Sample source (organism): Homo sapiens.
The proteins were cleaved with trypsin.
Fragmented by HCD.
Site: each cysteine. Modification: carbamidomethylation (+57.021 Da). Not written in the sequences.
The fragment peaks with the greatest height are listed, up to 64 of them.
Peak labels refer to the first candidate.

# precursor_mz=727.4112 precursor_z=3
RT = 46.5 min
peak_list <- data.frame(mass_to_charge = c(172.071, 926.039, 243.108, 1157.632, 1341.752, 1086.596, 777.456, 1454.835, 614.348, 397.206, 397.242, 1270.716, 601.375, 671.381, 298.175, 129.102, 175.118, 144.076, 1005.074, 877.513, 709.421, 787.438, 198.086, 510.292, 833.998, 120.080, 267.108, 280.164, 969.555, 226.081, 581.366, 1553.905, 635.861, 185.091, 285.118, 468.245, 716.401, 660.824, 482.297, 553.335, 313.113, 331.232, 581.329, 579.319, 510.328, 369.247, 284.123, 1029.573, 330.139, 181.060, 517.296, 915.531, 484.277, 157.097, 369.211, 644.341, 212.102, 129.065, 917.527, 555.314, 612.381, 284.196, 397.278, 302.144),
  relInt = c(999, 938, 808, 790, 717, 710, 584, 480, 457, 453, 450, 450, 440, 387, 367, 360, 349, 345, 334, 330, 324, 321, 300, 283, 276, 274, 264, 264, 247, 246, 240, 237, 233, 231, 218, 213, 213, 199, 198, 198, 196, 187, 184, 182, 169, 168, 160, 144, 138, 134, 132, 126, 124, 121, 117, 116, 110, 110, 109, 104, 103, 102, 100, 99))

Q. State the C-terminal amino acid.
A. Arginine [R].

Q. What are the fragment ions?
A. 175.118 [y1 +R]; 601.375 [y5]; 716.401 [y6 +D]; 787.438 [y7 +A]; 915.531 [y8 +K]; 1029.573 [y9 +N]; 1086.596 [y10 +G]; 1157.632 [y11 +A]; 579.319 [y11^2+]; 1270.716 [y12 +L]; 635.861 [y12^2+]; 1341.752 [y13 +A]; 671.381 [y13^2+]; 1454.835 [y14 +I]; 1553.905 [y15 +V]; 777.456 [y15^2+]; 833.998 [y16^2+ +I]; 877.513 [y17^2+ +S]; 926.039 [y18^2+ +P]; 969.555 [y19^2+ +S]; 1005.074 [y20^2+ +A]; 172.071 [b1 +[Carbamyl]-Q]; 243.108 [b2 +A]; 330.139 [b3 +S]; 917.527 [y18-17^2+]; 226.081 [b2-17]; 313.113 [b3-17]; 144.076 [a1]; 302.144 [a3]; 129.065 [internal AG]; 157.097 [internal SP-28]; 185.091 [internal SP]; 280.164 [internal PSI-18]; 284.196 [internal VIA]; 298.175 [internal PSI]; 369.247 [internal IALA]; 397.242 [internal PSIV]; 397.278 [internal IVIA]; 510.328 [internal PSIVI]; 581.366 [internal PSIVIA]

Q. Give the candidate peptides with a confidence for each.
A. {"[Carbamyl]-QASPSIVIALAGNKADLANKR": "99%"}

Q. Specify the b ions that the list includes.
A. b1, b2 and b3.

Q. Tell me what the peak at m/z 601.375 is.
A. The identity of the m/z 601.375 peak is y5: the last 5 residues (LANKR), charge 1+.

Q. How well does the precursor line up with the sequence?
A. Error +2.0 ppm vs. calculated m/z 727.4097.